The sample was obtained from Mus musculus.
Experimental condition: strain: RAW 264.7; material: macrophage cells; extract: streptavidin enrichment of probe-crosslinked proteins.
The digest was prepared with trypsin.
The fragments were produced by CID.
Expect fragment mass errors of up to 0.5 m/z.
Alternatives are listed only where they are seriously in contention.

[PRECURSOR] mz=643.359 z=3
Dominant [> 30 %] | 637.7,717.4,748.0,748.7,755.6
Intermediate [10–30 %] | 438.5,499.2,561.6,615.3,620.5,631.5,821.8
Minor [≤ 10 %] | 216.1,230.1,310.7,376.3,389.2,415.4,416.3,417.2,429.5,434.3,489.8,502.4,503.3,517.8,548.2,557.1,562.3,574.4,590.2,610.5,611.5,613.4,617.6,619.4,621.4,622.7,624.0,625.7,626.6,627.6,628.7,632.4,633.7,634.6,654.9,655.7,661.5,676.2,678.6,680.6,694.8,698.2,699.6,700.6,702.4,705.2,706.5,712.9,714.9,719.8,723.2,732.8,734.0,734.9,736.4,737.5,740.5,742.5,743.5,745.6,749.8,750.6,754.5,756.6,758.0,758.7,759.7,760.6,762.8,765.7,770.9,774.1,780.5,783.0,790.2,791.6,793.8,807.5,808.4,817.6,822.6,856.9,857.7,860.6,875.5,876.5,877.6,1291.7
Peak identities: y9²⁺ = 748.0 | p-H2O³⁺ = 637.7 | y3 = 620.5 | y9³⁺ = 499.2 | y10²⁺ = 821.8 | y6²⁺ = 561.6 | y3 M+1 = 621.4 | b10²⁺ = 654.9 | y8²⁺ = 699.6 | b4 = 434.3 | y1 = 376.3 | b7 = 807.5 | b2 = 216.1
Top hit: QSAFPFESGK[TMT6plex]PFK[TMT6plex]
Est. probability: 99%
Mods: a TMT 6/10/11-plex tag on K10 and a TMT 6/10/11-plex tag on K13
Backbone bonds with an ion: 7 of 12
Species: Mus musculus
Residues whose order the peaks leave open: Q1-S2, F6-E7, S8-K10, P11-F12